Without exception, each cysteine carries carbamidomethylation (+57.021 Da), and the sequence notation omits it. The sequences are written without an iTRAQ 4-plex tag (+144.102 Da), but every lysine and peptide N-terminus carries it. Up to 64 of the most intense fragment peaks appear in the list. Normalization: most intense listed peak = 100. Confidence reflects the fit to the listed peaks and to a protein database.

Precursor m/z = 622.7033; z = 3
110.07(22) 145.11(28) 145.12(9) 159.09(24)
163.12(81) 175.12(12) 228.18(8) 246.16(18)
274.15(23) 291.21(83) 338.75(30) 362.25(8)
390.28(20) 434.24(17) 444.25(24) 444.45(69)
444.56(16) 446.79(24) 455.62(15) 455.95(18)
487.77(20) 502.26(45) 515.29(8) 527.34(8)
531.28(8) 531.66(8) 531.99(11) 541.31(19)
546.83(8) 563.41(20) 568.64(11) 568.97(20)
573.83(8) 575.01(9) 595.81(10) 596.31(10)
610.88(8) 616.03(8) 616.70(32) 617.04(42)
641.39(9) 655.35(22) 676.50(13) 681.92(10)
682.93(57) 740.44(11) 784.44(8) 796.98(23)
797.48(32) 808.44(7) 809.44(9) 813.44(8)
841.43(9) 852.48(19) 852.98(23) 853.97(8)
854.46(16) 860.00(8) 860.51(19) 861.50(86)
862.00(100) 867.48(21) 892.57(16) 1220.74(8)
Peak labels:
291.21 → y1
563.41 → y2
676.50 → y3
338.75 → y3++
892.57 → y5
446.79 → y5++
546.83 → y7++
682.93 → y8++
455.62 → y8+++
740.44 → y9++
796.98 → y10++
531.66 → y10+++
274.15 → b1
502.26 → b3
487.77 → b6++
531.28 → b7++
595.81 → b8++
246.16 → a1
616.70 → prec-H2O+++
145.11 → intact tag
455.95 → y8+++ isotope
531.99 → y10+++ isotope
596.31 → b8++ isotope
617.04 → prec-H2O+++ isotope
797.48 → y10++ isotope
Candidate peptides:
#1 ELDKAESEIKK (high, 99%)
Modified residues: only the fixed ones | Formula: C71[13C]12H144N18[15N]4O25 | Calculated monoisotopic mass: 1865.0957 Da | Mass error: -4.1 ppm | Intensity explained: 43% | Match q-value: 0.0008 | Organism: Homo sapiens | Precursor neutral mass: 1865.088 Da

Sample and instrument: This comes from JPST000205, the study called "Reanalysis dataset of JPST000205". Derived from Homo sapiens. Experimental condition: strain: HCT116; material: cells; health: colorectal cancer; itraq mix: metastatic clone (116, 117) vs non-metastatic parent clone (114, 115). Proteolytic enzyme: trypsin. Mass spectrometer: LTQ Orbitrap Velos.